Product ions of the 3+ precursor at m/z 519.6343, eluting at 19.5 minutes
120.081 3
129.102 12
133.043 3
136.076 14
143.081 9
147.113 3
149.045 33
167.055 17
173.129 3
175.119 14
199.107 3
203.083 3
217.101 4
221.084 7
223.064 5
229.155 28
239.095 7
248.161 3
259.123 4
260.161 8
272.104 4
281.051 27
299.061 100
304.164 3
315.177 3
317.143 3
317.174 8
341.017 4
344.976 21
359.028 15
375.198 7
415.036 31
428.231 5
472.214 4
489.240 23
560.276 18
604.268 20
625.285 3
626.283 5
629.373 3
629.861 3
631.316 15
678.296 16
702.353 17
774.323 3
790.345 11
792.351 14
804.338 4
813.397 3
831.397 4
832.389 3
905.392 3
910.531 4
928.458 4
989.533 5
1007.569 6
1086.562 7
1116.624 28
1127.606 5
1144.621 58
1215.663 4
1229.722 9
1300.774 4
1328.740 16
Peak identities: no assignments
Leading candidate: unknown

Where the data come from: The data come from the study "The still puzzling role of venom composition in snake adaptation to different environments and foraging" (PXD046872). Conditions of this sample: material: venom (pooled per species); extract: in-solution tryptic digest (FASP); setting: wild-caught, Amazon rainforest. Cleavage enzyme: trypsin. Acquisition was done on Orbitrap Exploris 480.